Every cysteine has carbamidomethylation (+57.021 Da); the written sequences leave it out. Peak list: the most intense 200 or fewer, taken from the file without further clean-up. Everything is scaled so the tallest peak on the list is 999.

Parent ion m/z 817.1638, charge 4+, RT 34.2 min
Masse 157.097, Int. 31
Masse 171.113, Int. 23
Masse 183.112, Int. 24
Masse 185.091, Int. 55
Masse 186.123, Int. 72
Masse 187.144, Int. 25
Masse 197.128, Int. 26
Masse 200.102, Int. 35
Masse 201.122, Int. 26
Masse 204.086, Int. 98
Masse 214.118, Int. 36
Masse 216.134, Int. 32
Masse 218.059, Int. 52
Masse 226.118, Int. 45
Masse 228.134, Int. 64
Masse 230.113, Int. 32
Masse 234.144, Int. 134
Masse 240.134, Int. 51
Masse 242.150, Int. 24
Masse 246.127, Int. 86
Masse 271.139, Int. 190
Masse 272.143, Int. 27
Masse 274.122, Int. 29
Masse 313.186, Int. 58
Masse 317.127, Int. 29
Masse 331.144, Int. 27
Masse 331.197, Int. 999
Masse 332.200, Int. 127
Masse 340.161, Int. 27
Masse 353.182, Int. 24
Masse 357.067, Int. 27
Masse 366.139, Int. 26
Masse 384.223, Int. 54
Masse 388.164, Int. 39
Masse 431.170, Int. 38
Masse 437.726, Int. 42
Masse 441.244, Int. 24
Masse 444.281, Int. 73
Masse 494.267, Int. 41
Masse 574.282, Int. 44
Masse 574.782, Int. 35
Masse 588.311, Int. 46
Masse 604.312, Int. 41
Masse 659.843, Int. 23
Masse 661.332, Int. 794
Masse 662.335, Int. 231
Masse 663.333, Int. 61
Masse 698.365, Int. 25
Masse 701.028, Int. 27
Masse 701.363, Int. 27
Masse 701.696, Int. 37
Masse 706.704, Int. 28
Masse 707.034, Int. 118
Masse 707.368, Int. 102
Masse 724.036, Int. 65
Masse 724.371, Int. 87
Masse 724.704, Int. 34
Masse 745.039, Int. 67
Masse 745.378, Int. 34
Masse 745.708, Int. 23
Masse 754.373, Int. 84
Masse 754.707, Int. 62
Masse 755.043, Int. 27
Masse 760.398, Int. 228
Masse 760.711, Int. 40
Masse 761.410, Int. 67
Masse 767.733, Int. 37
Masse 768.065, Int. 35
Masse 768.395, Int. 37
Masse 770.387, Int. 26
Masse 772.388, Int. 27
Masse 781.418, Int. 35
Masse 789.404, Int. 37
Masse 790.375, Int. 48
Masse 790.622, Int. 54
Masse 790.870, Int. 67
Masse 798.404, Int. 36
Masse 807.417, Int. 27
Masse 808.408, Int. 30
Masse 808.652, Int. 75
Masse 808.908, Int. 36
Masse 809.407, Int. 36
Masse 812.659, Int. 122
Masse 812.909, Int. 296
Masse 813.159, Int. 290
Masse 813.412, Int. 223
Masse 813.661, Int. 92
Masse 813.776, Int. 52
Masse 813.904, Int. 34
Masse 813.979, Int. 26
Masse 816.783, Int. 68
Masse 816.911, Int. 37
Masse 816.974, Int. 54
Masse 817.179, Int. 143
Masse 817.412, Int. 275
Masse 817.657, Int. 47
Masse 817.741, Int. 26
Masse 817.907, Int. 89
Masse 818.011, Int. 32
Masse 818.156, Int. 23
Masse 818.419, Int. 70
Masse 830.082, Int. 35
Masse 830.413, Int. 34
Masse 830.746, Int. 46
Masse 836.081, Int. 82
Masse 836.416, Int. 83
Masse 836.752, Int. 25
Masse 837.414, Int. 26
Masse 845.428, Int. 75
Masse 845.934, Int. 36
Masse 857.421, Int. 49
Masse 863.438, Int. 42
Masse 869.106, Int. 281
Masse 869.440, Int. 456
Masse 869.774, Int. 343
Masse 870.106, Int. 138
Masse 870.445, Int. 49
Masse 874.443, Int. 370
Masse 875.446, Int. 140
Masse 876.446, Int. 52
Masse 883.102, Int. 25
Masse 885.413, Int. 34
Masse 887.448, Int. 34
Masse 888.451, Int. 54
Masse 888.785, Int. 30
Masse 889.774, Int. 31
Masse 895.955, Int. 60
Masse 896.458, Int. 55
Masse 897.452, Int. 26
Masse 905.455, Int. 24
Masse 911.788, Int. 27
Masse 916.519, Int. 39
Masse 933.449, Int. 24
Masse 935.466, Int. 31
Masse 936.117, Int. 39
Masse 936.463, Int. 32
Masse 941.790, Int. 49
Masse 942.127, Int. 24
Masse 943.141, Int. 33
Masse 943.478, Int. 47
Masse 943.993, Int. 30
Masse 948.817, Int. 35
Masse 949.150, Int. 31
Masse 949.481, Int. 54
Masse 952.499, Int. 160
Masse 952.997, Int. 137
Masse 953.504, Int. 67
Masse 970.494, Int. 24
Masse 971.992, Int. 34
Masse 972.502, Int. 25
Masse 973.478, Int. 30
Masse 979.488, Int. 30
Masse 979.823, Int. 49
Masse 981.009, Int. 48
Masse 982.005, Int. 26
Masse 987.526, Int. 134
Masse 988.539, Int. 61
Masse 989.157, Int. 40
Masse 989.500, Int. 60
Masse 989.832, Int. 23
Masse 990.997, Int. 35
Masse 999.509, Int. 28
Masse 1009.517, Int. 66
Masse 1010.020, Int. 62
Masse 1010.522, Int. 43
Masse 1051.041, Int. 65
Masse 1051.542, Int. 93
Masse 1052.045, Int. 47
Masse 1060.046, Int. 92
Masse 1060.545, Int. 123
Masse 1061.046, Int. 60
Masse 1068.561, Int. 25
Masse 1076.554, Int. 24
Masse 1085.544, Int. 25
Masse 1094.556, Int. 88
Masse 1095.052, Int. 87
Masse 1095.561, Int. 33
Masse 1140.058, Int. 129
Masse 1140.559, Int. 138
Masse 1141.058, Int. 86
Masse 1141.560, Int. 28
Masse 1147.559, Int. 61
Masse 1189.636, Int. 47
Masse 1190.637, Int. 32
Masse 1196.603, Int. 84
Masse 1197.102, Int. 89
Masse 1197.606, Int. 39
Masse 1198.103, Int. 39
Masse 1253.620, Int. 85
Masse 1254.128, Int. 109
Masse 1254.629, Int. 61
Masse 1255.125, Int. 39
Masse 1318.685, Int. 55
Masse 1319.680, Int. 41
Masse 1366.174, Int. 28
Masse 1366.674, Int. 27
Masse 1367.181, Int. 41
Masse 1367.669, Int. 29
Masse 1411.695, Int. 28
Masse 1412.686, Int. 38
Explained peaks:
m/z 234.144: y2
m/z 331.197: y3
m/z 444.281: y4
m/z 604.312: y5
m/z 661.332: y6
m/z 760.398: y7
m/z 874.443: y8
m/z 437.726: y8^2
m/z 987.526: y9
m/z 494.267: y9^2
m/z 1147.559: y10
m/z 574.282: y10^2
m/z 271.139: b3
m/z 384.223: b4
m/z 441.244: b5
m/z 588.311: b6
m/z 916.519: b9
m/z 1076.554: b10
m/z 1189.636: b11
m/z 1318.685: b12
m/z 659.843: b12^2
m/z 845.428: b15^2
m/z 895.955: b16^2
m/z 952.499: b17^2
m/z 981.009: b18^2
m/z 1009.517: b19^2
m/z 1060.046: b20^2
m/z 707.034: b20^3
m/z 1140.058: b21^2
m/z 1196.603: b22^2
m/z 1253.620: b23^2
m/z 836.081: b23^3
m/z 869.106: b24^3
m/z 216.134: y2-H2O
m/z 313.186: y3-H2O
m/z 157.097: y3-H2O^2
m/z 857.421: y8-NH3
m/z 970.494: y9-NH3
m/z 887.448: b16-NH3^2
m/z 943.993: b17-NH3^2
m/z 1051.041: b20-H2O^2
m/z 812.659: parent-H2O^4
m/z 812.909: parent-NH3^4
m/z 171.113: internal LG
m/z 183.112: internal TV-H2O
m/z 185.091: internal PS
m/z 186.123: internal NV-CO
m/z 200.102: internal AQ
m/z 201.122: internal TV
m/z 214.118: internal NV
m/z 218.059: internal GC
m/z 228.134: internal LN
m/z 242.150: internal QL
m/z 246.127: internal CI-CO
m/z 274.122: internal CI
m/z 317.127: internal VGC
m/z 331.144: internal GCI
m/z 388.164: internal CLN
m/z 431.170: internal NVGC
m/z 272.143: b3 13C
m/z 332.200: y3 13C
m/z 574.782: y10^2 13C
m/z 662.335: y6 13C
m/z 663.333: y6 13C2
m/z 707.368: b20^3 13C
m/z 813.159: parent-NH3^4 13C
m/z 813.412: parent-NH3^4 13C2
m/z 813.661: parent-NH3^4 13C3
m/z 836.416: b23^3 13C
m/z 836.752: b23^3 13C2
m/z 845.934: b15^2 13C
m/z 869.440: b24^3 13C
m/z 869.774: b24^3 13C2
m/z 870.106: b24^3 13C3
m/z 875.446: y8 13C
m/z 876.446: y8 13C2
m/z 896.458: b16^2 13C
m/z 952.997: b17^2 13C
m/z 953.504: b17^2 13C2
m/z 1010.020: b19^2 13C
m/z 1010.522: b19^2 13C2
m/z 1051.542: b20-H2O^2 13C
m/z 1052.045: b20-H2O^2 13C2
m/z 1060.545: b20^2 13C
m/z 1061.046: b20^2 13C2
m/z 1140.559: b21^2 13C
m/z 1141.058: b21^2 13C2
m/z 1141.560: b21^2 13C3
m/z 1190.637: b11 13C
m/z 1197.102: b22^2 13C
m/z 1197.606: b22^2 13C2
m/z 1198.103: b22^2 13C3
m/z 1254.128: b23^2 13C
m/z 1254.629: b23^2 13C2
m/z 1255.125: b23^2 13C3
m/z 1319.680: b12 13C
Sequence: AAQLGFKTVCIEKNETLGGTCLNVGCIPSK, probability 99%
Modified residues: only the fixed ones
Monoisotopic mass: 3264.6305 Da
Matched intensity: 69%
Bonds covered: 22 of 29
Measured neutral mass: 3264.626 Da
Order not fixed by the main ion series: A1-Q3, K7-V9, K13-E15, S29-K30

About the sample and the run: Proteins digested either in solution (ISD) or by protein aggregation capture (PAC); optional plasma pretreatments coded SMSC and RPR; LC-MS/MS proteomics. Digestion: trypsin. Note that fragmentation was by HCD.